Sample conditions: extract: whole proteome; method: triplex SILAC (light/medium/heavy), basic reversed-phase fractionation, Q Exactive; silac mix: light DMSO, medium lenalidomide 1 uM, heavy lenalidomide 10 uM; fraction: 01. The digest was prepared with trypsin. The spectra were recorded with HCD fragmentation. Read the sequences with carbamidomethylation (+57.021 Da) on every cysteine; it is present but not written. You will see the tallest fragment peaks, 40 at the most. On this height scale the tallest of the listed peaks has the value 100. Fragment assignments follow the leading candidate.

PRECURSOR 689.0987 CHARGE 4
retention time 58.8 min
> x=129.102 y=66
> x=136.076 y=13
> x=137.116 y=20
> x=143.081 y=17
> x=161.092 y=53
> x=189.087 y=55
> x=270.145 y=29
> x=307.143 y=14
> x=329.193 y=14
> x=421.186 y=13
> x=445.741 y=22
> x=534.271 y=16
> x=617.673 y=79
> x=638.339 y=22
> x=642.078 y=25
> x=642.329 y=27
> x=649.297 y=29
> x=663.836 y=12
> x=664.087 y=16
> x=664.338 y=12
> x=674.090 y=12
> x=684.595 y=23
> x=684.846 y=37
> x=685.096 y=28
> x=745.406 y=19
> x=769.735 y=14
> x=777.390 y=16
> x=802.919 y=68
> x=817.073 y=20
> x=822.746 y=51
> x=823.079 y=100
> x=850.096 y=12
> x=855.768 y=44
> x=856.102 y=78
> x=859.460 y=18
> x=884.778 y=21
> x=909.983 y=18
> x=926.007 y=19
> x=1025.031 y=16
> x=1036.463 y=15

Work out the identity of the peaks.
- 307.143: y2
- 421.186: y3
- 534.271: y4
- 649.297: y5
- 777.390: y6
- 445.741: y7 2+
- 638.339: y10 2+
- 745.406: y12 2+
- 802.919: y13 2+
- 859.460: y14 2+
- 909.983: y15 2+
- 1025.031: y17 2+
- 822.746: y20 3+
- 855.768: y21 3+
- 642.078: y21 4+
- 884.778: y22 3+
- 663.836: y22 4+
- 189.087: b2
- 1036.463: b9
- 129.102: y1-H2O
- 270.145: b3-H2O
- 161.092: a2
- 684.595: prec-H2O 4+
- 684.846: prec-NH3 4+
- 642.329: y21 4+ 13C
- 664.087: y22 4+ 13C
- 664.338: y22 4+ 13C2
- 685.096: prec-NH3 4+ 13C
- 823.079: y20 3+ 13C
- 856.102: y21 3+ 13C

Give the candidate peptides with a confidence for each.
1. TSVCEKTETIDTLKQELKDINCK, probability 99%